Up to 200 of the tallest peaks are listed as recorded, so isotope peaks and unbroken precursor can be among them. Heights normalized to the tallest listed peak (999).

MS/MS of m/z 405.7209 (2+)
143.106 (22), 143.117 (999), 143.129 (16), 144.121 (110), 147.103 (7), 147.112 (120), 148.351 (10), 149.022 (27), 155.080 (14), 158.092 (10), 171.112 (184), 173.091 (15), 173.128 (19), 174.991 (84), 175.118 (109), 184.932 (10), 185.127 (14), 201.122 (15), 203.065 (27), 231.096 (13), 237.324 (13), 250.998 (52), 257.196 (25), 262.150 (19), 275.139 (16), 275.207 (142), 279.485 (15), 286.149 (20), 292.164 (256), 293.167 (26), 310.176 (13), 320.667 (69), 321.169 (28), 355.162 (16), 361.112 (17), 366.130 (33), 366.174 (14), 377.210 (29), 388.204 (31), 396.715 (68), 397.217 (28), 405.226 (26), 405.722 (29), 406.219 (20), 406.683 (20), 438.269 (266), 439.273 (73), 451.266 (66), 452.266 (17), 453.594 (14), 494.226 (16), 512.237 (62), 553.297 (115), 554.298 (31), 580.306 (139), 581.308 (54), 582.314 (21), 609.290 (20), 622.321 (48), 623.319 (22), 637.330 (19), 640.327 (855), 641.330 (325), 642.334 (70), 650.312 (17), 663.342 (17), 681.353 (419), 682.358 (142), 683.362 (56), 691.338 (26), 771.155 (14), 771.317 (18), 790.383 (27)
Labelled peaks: 147.112 = y1+; 275.207 = y2+; 438.269 = y3+; 553.297 = y4+; 640.327 = y5+; 320.667 = y5++; 377.210 = y6++; 171.112 = b2+; 257.196 = y2-H2O+; 622.321 = y5-H2O+; 355.162 = b4-H2O+; 143.117 = a2+; 396.715 = precursor-H2O++; 405.722 = precursor++; 173.128 = LS-CO internal; 201.122 = LS internal; 203.065 = SD internal; 292.164 = YK internal; 366.130 = SDY internal; 494.226 = SDYK internal; 144.121 = a2+ M+1; 293.167 = YK internal M+1; 321.169 = y5++ M+1; 397.217 = precursor-H2O++ M+1; 439.273 = y3+ M+1; 554.298 = y4+ M+1; 623.319 = y5-H2O+ M+1; 641.330 = y5+ M+1; 642.334 = y5+ M+2
Proposed peptides:
- GLSDYKK (secure)
Mods: none | Molecular formula: C36H59N9O12 | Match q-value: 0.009 | Measured neutral mass: 809.427 Da | Order taken from the database: none

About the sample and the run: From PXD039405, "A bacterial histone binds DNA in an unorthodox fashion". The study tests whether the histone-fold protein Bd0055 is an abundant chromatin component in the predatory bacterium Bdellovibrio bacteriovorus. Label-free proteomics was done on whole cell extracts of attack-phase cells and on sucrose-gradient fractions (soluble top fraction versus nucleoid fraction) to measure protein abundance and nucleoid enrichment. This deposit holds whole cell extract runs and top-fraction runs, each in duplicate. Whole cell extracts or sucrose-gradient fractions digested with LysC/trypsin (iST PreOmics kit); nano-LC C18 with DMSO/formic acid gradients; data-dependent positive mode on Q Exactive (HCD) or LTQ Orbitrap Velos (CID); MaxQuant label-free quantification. Digested with trypsin. Note that fragmentation was by HCD.